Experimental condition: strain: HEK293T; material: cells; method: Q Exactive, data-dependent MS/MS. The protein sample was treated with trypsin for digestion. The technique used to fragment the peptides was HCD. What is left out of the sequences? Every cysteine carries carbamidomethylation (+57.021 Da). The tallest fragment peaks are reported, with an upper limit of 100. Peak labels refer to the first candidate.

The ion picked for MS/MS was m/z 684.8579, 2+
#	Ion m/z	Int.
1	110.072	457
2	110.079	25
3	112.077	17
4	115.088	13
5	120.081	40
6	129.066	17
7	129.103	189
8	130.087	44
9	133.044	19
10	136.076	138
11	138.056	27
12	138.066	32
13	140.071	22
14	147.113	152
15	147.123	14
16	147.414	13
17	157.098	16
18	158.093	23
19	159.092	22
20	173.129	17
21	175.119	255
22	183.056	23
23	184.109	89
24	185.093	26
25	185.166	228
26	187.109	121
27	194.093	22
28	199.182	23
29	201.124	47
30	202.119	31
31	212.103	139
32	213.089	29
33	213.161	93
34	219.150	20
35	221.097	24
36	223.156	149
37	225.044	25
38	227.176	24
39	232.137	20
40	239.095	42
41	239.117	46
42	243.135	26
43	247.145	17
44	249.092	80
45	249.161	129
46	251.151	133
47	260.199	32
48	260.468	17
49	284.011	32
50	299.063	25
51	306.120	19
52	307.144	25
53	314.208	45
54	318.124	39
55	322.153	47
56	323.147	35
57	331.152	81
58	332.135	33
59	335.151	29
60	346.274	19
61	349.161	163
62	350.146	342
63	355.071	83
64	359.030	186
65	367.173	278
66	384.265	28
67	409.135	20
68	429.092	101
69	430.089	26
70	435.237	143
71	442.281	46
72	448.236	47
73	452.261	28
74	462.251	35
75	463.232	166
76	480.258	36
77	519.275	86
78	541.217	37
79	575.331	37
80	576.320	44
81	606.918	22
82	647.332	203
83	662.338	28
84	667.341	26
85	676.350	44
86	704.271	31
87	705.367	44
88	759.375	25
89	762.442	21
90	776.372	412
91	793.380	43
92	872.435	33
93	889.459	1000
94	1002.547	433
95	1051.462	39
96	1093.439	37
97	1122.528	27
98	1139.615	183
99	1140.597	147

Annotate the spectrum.
Imm-H	110.072
Imm-C(cam)	133.044
y1-NH3	158.093
y1	175.119
internal IL-CO	199.182
a2	202.119
b2-H2O	212.103
b2-NH3	213.089
internal HI-CO	223.156
internal IL	227.176
internal TH	239.117
internal LE	243.135
internal HI	251.151
y2-NH3	318.124
y2	335.151
b3-H2O	349.161
b3-NH3	350.146
b3	367.173
y3	448.236
a4	452.261
b4-H2O	462.251
b4-NH3	463.232
b4	480.258
y4	519.275
b5-H2O	575.331
b5-NH3	576.320
y5	647.332
p-NH3²⁺	676.350
b6-NH3	705.367
y6	776.372
y7-NH3	872.435
y7	889.459
y8	1002.547
y9	1139.615

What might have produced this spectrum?
QTHILEQALCR
How sure: 99%

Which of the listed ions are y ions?
y1, y2, y3, y4, y5, y6, y7, y8 and y9.

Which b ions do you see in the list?
b3 and b4.

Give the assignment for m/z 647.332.
For m/z 647.332, the assignment is y5: the last 5 residues (QALCR), charge 1+.